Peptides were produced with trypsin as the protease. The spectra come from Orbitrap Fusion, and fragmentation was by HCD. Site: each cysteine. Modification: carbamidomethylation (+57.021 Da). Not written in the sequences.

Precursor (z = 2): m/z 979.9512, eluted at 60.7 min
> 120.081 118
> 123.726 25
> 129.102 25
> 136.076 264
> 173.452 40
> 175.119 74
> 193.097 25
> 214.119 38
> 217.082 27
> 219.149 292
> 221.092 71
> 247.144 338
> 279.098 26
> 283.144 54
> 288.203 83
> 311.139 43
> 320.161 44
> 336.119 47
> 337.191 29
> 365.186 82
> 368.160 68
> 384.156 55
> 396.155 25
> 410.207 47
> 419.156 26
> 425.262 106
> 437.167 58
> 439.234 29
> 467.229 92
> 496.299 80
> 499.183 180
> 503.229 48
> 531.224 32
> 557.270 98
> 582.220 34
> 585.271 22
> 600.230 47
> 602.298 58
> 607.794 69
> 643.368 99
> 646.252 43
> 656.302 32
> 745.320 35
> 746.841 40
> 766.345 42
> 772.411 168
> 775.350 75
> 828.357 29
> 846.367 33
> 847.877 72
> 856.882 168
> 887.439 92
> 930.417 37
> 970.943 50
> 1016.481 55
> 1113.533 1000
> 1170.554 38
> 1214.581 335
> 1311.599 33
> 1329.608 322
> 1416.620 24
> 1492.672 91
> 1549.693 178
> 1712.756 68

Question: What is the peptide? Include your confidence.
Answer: VFYGYDTPEDEFAHLR 0.99

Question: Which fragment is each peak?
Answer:
ion	m/z
F immonium	120.081
Y immonium	136.076
y1	175.119
int YG-CO	193.097
int DT	217.082
a2	219.149
int YG	221.092
b2	247.144
int YD	279.098
int FY-CO	283.144
y2	288.203
int FY	311.139
int GYD	336.119
int FYG	368.160
int YGY	384.156
b3	410.207
y3	425.262
int GYDT	437.167
a4	439.234
b4	467.229
y4	496.299
int YGYD	499.183
int FYGY	531.224
y9++	557.270
y10++	607.794
y5	643.368
y11-H2O++	656.302
b6	745.320
y12++	746.841
y13-H2O++	766.345
y6	772.411
y13++	775.350
b7-H2O	828.357
b7	846.367
y14-H2O++	847.877
y14++	856.882
y7	887.439
y15++	930.417
parent-H2O++	970.943
y8	1016.481
y9	1113.533
y10	1214.581
y11-H2O	1311.599
y11	1329.608
y12	1492.672
y13	1549.693
y14	1712.756

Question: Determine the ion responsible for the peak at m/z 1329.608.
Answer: The annotation at m/z 1329.608 is y11, which stands for the last 11 residues (DTPEDEFAHLR), charge 1+.

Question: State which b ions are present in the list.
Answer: b2, b3, b4, b6 and b7.

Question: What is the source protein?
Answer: Hydrogenase 4 maturation protease (hyfK, A0AA86DYU5, Sulfurospirillum multivorans), residues 35 to 50.